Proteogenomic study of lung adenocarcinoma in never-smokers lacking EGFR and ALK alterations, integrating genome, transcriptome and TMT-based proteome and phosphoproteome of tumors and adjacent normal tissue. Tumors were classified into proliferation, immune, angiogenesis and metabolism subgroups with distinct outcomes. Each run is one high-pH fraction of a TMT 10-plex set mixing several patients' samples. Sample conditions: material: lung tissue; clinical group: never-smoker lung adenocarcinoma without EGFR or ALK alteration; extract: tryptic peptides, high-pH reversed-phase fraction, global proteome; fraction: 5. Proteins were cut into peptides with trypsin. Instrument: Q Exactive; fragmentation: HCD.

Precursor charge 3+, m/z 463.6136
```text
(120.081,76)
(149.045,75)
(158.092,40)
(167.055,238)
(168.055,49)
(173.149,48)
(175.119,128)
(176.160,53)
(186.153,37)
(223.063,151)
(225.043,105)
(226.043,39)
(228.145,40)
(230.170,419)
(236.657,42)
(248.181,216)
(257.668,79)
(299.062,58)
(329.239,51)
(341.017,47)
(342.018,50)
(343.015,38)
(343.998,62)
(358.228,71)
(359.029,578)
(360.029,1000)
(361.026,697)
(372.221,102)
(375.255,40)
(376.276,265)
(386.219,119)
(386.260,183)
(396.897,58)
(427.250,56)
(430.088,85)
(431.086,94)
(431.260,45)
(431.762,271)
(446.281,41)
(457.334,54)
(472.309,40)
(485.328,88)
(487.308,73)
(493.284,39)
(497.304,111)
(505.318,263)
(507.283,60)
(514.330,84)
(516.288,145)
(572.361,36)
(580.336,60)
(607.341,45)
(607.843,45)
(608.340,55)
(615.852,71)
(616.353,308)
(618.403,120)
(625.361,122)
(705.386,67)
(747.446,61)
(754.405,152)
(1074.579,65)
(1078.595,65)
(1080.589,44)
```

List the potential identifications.
[TMT6plex]-QRQELEK[TMT6plex] [firm]

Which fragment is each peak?
230.170,tag ion
376.276,y(1)
505.318,y(2)
754.405,b(4)-17
625.361,b(3)-17
618.403,y(3)
386.219,b(4)^2
497.304,b(2)-17
514.330,b(2)
257.668,b(2)^2
487.308,y(2)-18
358.228,b(1)
747.446,y(4)
507.283,b(6)^2

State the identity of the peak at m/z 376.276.
It is y(1) at m/z 376.276: the last residue (K), charge 1+.

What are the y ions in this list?
y1, y2, y3 and y4.